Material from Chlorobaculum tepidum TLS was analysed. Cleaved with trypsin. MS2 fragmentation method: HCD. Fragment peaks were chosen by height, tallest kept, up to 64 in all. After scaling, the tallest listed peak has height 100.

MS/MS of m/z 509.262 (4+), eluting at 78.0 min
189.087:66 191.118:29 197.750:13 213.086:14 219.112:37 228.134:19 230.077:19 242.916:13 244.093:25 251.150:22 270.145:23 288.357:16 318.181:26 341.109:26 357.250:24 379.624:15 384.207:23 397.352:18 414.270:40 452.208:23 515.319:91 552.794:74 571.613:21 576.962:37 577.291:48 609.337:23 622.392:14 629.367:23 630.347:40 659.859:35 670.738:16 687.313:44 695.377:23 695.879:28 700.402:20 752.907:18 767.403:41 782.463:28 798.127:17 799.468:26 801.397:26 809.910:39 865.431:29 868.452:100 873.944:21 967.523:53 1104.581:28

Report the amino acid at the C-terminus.
That is lysine (K).

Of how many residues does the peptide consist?
19 residues.

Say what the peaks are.
357.250 -> y(3); 414.270 -> y(4); 515.319 -> y(5); 630.347 -> y(6); 767.403 -> y(7); 384.207 -> y(7)++; 868.452 -> y(8); 967.523 -> y(9); 1104.581 -> y(10); 552.794 -> y(10)++; 609.337 -> y(11)++; 659.859 -> y(12)++; 695.377 -> y(13)++; 809.910 -> y(15)++; 873.944 -> y(16)++; 189.087 -> b(2); 801.397 -> y(15)-NH3++; 865.431 -> y(16)-NH3++; 270.145 -> b(3)-H2O; 228.134 -> internal-VQ; 230.077 -> internal-DN; 244.093 -> internal-QD; 251.150 -> internal-LH; 695.879 -> y(13)++ M+1

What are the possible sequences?
TSVQDNATLHVTHDTGPLK
Reliability: near certain

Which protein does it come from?
Acetyltransferase, CysE/LacA/LpxA/NodL family (CT1899, Q8KB90), residues 48 to 66.